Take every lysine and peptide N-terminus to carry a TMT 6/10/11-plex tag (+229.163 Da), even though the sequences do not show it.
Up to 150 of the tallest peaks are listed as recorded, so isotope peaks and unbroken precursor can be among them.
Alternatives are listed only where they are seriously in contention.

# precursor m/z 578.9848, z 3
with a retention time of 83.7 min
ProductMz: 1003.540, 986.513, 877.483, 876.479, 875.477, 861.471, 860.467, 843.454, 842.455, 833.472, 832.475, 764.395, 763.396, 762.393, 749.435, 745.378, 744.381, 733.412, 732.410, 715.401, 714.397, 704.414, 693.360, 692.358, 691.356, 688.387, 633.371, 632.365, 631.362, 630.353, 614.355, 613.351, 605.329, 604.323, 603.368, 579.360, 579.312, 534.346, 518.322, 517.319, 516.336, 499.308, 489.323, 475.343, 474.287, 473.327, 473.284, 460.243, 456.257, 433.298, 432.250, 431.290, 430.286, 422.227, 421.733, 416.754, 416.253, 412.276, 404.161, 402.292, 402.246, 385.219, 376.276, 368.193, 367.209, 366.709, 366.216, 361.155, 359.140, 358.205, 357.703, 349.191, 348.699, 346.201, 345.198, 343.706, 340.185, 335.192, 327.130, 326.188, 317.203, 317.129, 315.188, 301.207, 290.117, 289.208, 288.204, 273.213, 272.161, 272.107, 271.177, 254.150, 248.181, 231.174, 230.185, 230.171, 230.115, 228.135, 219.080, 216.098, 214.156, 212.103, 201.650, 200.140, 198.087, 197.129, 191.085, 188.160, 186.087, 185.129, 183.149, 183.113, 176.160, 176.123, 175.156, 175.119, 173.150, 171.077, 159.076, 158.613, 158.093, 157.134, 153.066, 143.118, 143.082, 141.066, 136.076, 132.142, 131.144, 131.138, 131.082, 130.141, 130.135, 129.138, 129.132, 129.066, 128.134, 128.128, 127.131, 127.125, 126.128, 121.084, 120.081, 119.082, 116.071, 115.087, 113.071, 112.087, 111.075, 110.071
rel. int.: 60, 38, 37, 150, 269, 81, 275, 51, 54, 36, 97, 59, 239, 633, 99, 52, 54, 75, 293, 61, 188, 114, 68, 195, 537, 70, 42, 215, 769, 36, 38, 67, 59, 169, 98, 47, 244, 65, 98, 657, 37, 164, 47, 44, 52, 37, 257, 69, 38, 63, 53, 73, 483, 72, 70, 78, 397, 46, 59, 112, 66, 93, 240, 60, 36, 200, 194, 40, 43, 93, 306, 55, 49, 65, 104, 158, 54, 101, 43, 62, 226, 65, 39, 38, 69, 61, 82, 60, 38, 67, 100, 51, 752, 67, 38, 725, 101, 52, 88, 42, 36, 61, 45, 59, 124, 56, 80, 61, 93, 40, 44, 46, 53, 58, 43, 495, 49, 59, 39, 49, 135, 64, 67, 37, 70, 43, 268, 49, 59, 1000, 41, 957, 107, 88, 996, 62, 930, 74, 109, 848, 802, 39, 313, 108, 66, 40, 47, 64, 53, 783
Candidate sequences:
  SLSNTQLASMANLR	0.99
Precursor error: +1.6 ppm
Cleavages seen: 13 of 13
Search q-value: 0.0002
Source protein: Ligand-dependent nuclear receptor-interacting factor 1 (LRIF1, Q5T3J3)
Protein positions: 428-441
Species: Homo sapiens
Measured neutral mass: 1733.933 Da
Residues whose order the peaks leave open: none
Peak assignments: immonium R-NH3 (112.087); reporter ion (126.128); reporter ion (127.125); reporter ion (127.131); reporter ion (128.128); reporter ion (128.134); reporter ion (129.132); reporter ion (129.138); reporter ion (130.135); reporter ion (130.141); internal-AS-CO (131.082); reporter ion (131.138); reporter ion (131.144); reporter ion isotope (132.142); internal-AS-H2O (141.066); internal-LA-CO (157.134); y1-NH3+ (158.093); internal-AS (159.076); y1+ (175.119); y1+ isotope (176.123); internal-LA (185.129); internal-AN (186.087); internal-SM-CO (191.085); internal-NT-H2O (198.087); internal-NL-CO (200.140); internal-TQ-H2O (212.103); internal-NT (216.098); internal-SM (219.080); internal-NL (228.135); internal-TQ (230.115); tag ion (230.171); tag ion isotope (231.174); internal-LAS-H2O (254.150); y2-NH3+ (271.177); internal-ASM-H2O (272.107); internal-LAS (272.161); y2+ (288.204); internal-ASM (290.117); internal-MAN (317.129); b1+ (317.203); internal-ASMA (361.155); y3-NH3+ (385.219); y3+ (402.246); a2+ (402.292); internal-SMAN (404.161); b2-H2O+ (412.276); b2+ (430.286); b2+ isotope (431.290); y4-NH3+ (456.257); y4+ (473.284); y4+ isotope (474.287); a3+ (489.323); b3-H2O+ (499.308); b3+ (517.319); b3+ isotope (518.322); a4+ (603.368); y5+ (604.323); y5+ isotope (605.329); b4-H2O+ (613.351); b4-H2O+ isotope (614.355); b4+ (631.362); b4+ isotope (632.365); b4+ 2nd isotope (633.371); y6+ (691.356); y6+ isotope (692.358); y6+ 2nd isotope (693.360); a5+ (704.414); b5-H2O+ (714.397); b5-H2O+ isotope (715.401); b5+ (732.410); b5+ isotope (733.412); y7-H2O+ (744.381); y7-H2O+ isotope (745.378); y7+ (762.393); y7+ isotope (763.396); y7+ 2nd isotope (764.395); a6+ (832.475); a6+ isotope (833.472); b6-H2O+ (842.455); b6-H2O+ isotope (843.454); b6+ (860.467); b6+ isotope (861.471); y8+ (875.477); y8+ isotope (876.479); y8+ 2nd isotope (877.483); y9-NH3+ (986.513); y9+ (1003.540)

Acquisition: Sample organism: Homo sapiens. The sample: strain: HUDEP2; material: cells; mixed conditions: wild type and HBB knockout. Digestion was done with trypsin. The measurements used LTQ Orbitrap as the mass spectrometer and HCD for fragmentation.